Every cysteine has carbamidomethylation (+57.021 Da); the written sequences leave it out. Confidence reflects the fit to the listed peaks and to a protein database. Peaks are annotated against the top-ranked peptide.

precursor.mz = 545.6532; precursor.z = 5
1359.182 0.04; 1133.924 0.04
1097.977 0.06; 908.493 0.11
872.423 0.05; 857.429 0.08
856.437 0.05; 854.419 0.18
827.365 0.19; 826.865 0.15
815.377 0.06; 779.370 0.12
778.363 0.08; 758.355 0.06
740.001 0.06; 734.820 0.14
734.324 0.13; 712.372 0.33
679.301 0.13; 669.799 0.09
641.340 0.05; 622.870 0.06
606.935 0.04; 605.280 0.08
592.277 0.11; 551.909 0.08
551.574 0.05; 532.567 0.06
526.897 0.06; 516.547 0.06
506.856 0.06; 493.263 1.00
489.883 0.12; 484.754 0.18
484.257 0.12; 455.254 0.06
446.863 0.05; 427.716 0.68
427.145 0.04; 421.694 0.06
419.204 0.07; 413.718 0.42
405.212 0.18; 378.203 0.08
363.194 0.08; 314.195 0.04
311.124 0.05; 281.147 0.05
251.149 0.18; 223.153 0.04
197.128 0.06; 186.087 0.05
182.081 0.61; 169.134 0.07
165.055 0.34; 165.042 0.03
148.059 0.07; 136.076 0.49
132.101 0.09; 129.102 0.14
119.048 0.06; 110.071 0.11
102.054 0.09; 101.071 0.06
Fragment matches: [(182.081, "y(1)"), (281.147, "y(2)"), (872.423, "y(7)"), (758.355, "y(13)++"), (251.149, "b(2)"), (605.280, "b(11)++"), (669.799, "b(12)++"), (446.863, "b(12)+++"), (734.324, "b(13)++"), (489.883, "b(13)+++"), (532.567, "b(14)+++"), (826.865, "b(15)++"), (551.574, "b(15)+++"), (815.377, "b(22)+++"), (854.419, "y(7)-H2O"), (419.204, "b(4)-NH3"), (223.153, "a(2)"), (101.071, "imm. Q"), (102.054, "imm. E"), (110.071, "imm. H"), (136.076, "imm. Y"), (551.909, "b(15)+++ M+1"), (734.820, "b(13)++ M+1"), (827.365, "b(15)++ M+1")]
Likeliest peptide: LHGQEQGHHGQEEQGLSPEHVEVY - 0.90
Mods: none
Monoisotopic mass: 2723.2324 Da
Mass error: -1.0 ppm
Explained intensity: 37%
Protein's organism: Homo sapiens
Observed mass: 2723.230 Da
Peptide ends: one end was not made by the enzyme

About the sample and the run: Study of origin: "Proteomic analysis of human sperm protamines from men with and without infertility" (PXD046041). Material from Homo sapiens was analysed. Experimental condition: material: sperm; extract: acid-extracted protamines, gel bands of protamine 1 and 2. Cleaved with chymotrypsin. MS/MS acquired on Orbitrap Fusion Lumos.